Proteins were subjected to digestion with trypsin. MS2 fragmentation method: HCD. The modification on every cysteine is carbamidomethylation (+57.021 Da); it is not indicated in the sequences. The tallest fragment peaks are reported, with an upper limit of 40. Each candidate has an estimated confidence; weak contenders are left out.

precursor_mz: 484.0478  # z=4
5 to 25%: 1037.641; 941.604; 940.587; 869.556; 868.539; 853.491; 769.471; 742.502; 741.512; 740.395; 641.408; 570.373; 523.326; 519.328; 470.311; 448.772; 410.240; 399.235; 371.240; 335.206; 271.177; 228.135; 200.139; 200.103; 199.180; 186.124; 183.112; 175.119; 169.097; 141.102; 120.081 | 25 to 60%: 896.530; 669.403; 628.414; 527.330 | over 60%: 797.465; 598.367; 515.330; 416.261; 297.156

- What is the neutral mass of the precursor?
  A neutral mass of 1932.162 Da follows from (m/z − 1.00728) × 4.

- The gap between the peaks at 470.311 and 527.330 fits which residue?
  The separation is 57.019, consistent with glycine (G) at residue mass 57.021.

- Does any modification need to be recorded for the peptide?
  Negative.

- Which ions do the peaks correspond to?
  - int. PA-CO, 141.10
- int. PA, 169.10
- y1, 175.12
- b3++, 186.12
- int. AQ, 200.10
- int. QV-CO, 200.14
- int. QV, 228.14
- y2-NH3, 271.18
- int. PAQ, 297.16
- b7++, 335.21
- b3, 371.24
- b8++, 399.24
- int. PAQL, 410.24
- y4, 416.26
- b9++, 448.77
- b4, 470.31
- y5, 515.33
- y10++, 519.33
- int. PAQLL, 523.33
- b5, 527.33
- a6, 570.37
- b6, 598.37
- y6, 628.41
- a7, 641.41
- b7, 669.40
- a8, 769.47
- b8, 797.47
- a9, 868.54
- y8, 869.56
- b9, 896.53
- y9, 940.59
- y10, 1037.64

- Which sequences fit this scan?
  1. RLTVGAAQVPAQLLVGALR - 0.99